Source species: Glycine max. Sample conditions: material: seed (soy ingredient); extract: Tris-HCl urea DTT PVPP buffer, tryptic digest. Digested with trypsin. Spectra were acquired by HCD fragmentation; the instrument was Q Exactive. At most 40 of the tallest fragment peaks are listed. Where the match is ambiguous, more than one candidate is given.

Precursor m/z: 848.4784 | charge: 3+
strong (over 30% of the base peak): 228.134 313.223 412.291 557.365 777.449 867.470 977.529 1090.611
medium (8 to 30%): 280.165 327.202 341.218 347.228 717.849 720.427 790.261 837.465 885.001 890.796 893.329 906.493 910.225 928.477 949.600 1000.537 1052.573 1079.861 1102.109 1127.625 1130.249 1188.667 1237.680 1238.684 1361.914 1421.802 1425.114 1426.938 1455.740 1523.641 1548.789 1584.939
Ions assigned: y3 +SIK at 347.228 | y5 +PL at 557.365 | y6 +Y at 720.427 | y7 +G at 777.449 | y8 +E at 906.493 | y9 +A at 977.529 | y10 +I at 1090.611 | y11 +F at 1237.680 | y13 +AL at 1421.802 | y16^2 +PLH at 885.001 | y19^2 +FTS at 1052.573 | y20^2 +V at 1102.109 | b3 +GIG at 228.134 | b4 +L at 341.218 | a4 at 313.223 | y11+i at 1238.684
Rank 1: GIGLVFTSPLHALFIAEGYPLSIK
Certainty: 99%
Cleavages seen: 13 of 23
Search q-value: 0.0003
Protein: Uncharacterized protein (KTI1, C6SWW4)
Protein's organism: Glycine max
Precursor neutral mass: 2542.413 Da
Order not shown by the fragments: G1-G3, F6-S8, P9-H11, A12-L13, P20-L21, S22-K24